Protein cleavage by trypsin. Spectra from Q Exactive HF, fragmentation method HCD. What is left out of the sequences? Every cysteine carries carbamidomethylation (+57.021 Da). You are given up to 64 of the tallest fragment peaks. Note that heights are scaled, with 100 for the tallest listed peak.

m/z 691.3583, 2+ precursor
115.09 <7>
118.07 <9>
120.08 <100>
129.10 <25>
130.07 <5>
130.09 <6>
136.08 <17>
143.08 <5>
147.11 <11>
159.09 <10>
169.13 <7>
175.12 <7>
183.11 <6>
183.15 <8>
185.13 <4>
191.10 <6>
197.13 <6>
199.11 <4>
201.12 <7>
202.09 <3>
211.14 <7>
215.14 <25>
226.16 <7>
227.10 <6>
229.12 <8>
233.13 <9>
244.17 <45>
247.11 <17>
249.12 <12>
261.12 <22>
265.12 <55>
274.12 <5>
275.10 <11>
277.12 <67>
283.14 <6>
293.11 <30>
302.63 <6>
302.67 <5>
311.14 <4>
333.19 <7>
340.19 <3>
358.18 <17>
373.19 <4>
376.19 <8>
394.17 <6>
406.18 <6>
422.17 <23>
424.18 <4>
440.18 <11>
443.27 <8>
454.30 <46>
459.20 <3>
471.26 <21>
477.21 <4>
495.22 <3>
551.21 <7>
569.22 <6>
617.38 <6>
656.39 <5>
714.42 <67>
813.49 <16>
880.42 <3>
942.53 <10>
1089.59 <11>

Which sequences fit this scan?
* EYFEVPYPLPK [99%]

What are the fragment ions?
120.08 (imm F); 714.42 (y6); 277.12 (int FE); 265.12 (a2); 454.30 (y4); 244.17 (y2); 293.11 (b2); 129.10 (y1-H2O); 422.17 (b3-H2O); 261.12 (int PY); 471.26 (int PYPL); 358.18 (int PYP); 136.08 (imm Y); 813.49 (y7); 249.12 (int FE-CO); 147.11 (y1); 1089.59 (y9); 275.10 (b2-H2O); 440.18 (b3); 942.53 (y8); 233.13 (int PY-CO); 376.19 (int FEV); 183.15 (int PL-CO); 229.12 (int EV); 201.12 (int EV-CO); 226.16 (y2-H2O); 551.21 (b4-H2O); 211.14 (int PL); 169.13 (int VP-CO); 197.13 (int VP); 130.09 (y1-NH3); 569.22 (b4); 283.14 (int YF-CO); 311.14 (int YF)

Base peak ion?
The ion imm F accounts for m/z 120.08: the immonium ion of phenylalanine.